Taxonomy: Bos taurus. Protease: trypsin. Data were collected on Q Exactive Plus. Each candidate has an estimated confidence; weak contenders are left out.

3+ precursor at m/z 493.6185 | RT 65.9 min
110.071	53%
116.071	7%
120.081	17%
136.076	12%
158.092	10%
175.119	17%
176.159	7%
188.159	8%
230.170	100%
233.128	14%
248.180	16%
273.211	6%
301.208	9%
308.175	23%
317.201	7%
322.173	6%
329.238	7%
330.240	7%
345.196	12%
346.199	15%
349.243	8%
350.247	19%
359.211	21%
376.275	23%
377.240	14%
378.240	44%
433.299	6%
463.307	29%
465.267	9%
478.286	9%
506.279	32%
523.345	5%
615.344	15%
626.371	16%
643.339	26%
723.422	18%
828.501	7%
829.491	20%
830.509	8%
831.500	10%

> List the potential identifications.
(+229.16)-EFHIPYSK(+229.16) [99%]

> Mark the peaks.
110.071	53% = Imm-H
116.071	7% = ?
120.081	17% = Imm-F
136.076	12% = Imm-Y
158.092	10% = ?
175.119	17% = ?
176.159	7% = ?
188.159	8% = ?
230.170	100% = whole tag
233.128	14% = ?
248.180	16% = ?
273.211	6% = ?
301.208	9% = ?
308.175	23% = ?
317.201	7% = ?
322.173	6% = b3++
329.238	7% = ?
330.240	7% = ?
345.196	12% = ?
346.199	15% = ?
349.243	8% = ?
350.247	19% = ?
359.211	21% = b1+
376.275	23% = y1+
377.240	14% = ?
378.240	44% = ?
433.299	6% = ?
463.307	29% = y2+
465.267	9% = ?
478.286	9% = a2+
506.279	32% = b2+
523.345	5% = ?
615.344	15% = a3+
626.371	16% = y3+
643.339	26% = b3+
723.422	18% = y4+
828.501	7% = ?
829.491	20% = ?
830.509	8% = ?
831.500	10% = ?